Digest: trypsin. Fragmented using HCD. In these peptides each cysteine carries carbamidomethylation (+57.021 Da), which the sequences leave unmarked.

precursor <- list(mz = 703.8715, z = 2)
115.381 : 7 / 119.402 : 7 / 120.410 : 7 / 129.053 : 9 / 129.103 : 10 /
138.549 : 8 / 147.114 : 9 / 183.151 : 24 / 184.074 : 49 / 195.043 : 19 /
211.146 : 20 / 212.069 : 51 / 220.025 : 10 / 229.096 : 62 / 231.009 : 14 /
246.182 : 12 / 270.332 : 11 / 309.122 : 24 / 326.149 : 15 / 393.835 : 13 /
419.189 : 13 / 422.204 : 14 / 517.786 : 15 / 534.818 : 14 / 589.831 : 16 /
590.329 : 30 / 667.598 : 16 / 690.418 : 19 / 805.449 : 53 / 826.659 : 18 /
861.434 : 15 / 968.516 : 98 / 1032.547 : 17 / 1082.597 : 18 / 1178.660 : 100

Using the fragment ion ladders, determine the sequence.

For the precursor at m/z 703.8715 in charge state 2+, the neutral mass is 1405.728 Da.

For the y series, read from the C-terminus and start from water plus a proton (19.018):
y1 147.114: +128.096 = K
y2 246.182: +99.068 = V
y 690.418: +444.236 = an unassigned stretch
y 805.449: +115.031 = D
y 968.516: +163.067 = Y
y 1178.660: +210.144 = maybe L/I + P; order not shown
Between the last y ion and the whole peptide (MH+): 228.08 = maybe M + P, or N + N; order not shown

b ions: N-terminus first, starting mass one proton (1.007):
b2 229.096: +228.089 = maybe M + P, or N + N; order not shown
b3 326.149: +97.053 = P

Given the precursor mass, the b ion at 326.149 and the y ion at 968.516 break bonds that are 113.08 apart: L/I

Together the steps give (228.089 Da)PLYD(444.236 Da)VK, with each open stretch written as its mass. Each L may be isoleucine.

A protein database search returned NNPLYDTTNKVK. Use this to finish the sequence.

Gap 228.089 -> NN (228.086)
Gap 444.236 -> TTNK (444.233)
The whole peptide comes to 1405.720 Da, against 1405.728 measured.

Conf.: 0.99
Ion assignments:
147.11 y1
246.18 y2
690.42 y6
805.45 y7
968.52 y8
1178.66 y10
589.83 y10^2+
229.10 b2
326.15 b3
129.10 y1-H2O
212.07 b2-NH3
309.12 b3-NH3
422.20 b4-NH3
183.15 internal-PL-CO
211.15 internal-PL